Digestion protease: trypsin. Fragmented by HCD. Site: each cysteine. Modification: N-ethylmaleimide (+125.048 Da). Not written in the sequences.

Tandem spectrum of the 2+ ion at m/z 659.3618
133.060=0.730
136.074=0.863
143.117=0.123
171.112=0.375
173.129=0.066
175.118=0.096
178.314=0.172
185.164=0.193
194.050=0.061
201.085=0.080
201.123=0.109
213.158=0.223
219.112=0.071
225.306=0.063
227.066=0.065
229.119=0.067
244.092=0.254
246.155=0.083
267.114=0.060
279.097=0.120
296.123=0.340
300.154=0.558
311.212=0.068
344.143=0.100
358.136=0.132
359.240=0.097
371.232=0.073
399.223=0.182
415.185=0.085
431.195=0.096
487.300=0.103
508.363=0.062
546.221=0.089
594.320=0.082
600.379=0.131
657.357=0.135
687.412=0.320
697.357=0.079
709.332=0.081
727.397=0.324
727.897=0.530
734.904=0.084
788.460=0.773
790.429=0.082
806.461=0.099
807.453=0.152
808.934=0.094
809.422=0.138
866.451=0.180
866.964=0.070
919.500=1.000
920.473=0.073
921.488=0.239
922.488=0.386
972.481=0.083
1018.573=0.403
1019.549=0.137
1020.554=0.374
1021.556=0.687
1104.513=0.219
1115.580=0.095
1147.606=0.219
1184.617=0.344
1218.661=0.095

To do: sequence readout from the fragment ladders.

The neutral mass of the precursor (m/z 659.3618, 2+) is 1316.709 Da.

Take water plus a proton (19.018) as the start and read the y series from the C-terminus:
y1 175.118: +156.100 = R
y2 246.155: +71.037 = A
y3 359.240: +113.085 = L/I
y4 487.300: +128.060 = Q
y5 600.379: +113.079 = L/I
y6 687.412: +87.033 = S
y7 788.460: +101.048 = T
y8 919.500: +131.040 = M
y9 1018.573: +99.073 = V
y10 1147.606: +129.033 = E
y11 1218.661: +71.055 = A
MH+ - last y ion: 99.06 = V

b ladder, read from the N-terminal end, beginning with a proton (1.007):
b2 171.112: +170.105 = a gap that may be A + V, or G + L/I (this step gives no order)
b3 300.154: +129.042 = E
b4 399.223: +99.069 = V

VAEVMTSLQIAR matches; calculated mass 1316.712 Da. The mass differences alone cannot distinguish L from I.

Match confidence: 0.99
Fragment matches: a2 = 143.12 | b2 = 171.11 | y1 = 175.12 | y2 = 246.16 | b3 = 300.15 | y3 = 359.24 | b4 = 399.22 | internal AEVM = 431.20 | y4 = 487.30 | y5 = 600.38 | y6 = 687.41 | y7 = 788.46 | y8 = 919.50 | y9 = 1018.57 | y10 = 1147.61 | y11 = 1218.66